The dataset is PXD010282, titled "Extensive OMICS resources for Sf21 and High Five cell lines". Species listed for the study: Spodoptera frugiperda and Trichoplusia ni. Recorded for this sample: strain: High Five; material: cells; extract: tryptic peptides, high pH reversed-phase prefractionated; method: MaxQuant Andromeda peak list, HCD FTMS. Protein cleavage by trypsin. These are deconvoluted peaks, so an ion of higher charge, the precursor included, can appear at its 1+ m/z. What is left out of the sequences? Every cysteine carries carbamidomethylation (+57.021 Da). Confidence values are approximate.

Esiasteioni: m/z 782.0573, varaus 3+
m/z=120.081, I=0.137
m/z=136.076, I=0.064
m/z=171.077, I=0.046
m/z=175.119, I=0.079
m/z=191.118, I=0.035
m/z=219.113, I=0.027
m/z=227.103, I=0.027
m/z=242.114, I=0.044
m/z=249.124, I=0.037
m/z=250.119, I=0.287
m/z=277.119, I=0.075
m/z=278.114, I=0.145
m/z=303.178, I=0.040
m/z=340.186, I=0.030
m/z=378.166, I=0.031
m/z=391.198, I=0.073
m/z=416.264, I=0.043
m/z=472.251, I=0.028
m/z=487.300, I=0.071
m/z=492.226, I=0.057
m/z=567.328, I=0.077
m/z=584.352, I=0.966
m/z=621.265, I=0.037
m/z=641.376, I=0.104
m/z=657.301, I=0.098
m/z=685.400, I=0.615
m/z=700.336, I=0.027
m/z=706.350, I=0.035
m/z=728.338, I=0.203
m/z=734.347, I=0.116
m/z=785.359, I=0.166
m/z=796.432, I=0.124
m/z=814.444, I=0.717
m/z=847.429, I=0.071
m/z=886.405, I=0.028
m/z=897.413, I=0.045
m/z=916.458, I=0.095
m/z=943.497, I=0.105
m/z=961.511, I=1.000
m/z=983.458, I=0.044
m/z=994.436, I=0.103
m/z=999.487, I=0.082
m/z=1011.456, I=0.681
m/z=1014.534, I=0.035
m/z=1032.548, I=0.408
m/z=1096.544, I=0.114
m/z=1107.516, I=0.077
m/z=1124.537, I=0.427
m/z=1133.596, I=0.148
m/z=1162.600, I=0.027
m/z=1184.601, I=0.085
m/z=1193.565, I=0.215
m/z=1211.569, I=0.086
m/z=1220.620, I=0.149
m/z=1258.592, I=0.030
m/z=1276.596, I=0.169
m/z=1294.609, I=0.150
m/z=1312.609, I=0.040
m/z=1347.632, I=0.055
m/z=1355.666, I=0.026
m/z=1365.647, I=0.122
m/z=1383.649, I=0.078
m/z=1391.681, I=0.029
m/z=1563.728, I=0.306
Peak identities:
imm F 120.081
imm Y 136.076
y1 175.119
internal-AF-CO 191.118
internal-AF 219.113
internal-PE 227.103
internal-FE-CO 249.124
a2 250.119
internal-FE 277.119
b2 278.114
y2 303.178
internal-PEL 340.186
internal-FET 378.166
b3 391.198
y3 416.264
y8-H2O++ 472.251
y4 487.300
y5-NH3 567.328
y5 584.352
b5 657.301
y6 685.400
b6 728.338
b7 785.359
y7-H2O 796.432
y7 814.444
y8-H2O 943.497
y8 961.511
a9 983.458
b9-NH3 994.436
b9 1011.456
y9-H2O 1014.534
y9 1032.548
a10 1096.544
b10-NH3 1107.516
b10 1124.537
y10 1133.596
b11-H2O 1193.565
b11 1211.569
y11 1220.620
b12-H2O 1294.609
b12 1312.609
a13 1355.666
b13-H2O 1365.647
b13 1383.649
Matches:
1) NYLEHAGPELSTAFETPALQR (very high)
PTMs: none | Elemental formula: C104H158N28O34 | Theoretical neutral mass: 2343.1495 Da | Share of listed intensity explained: 85% | Cleavages seen: 17 of 20 | Residues the ladder does not order: N1-Y2, E4-H5, P8-E9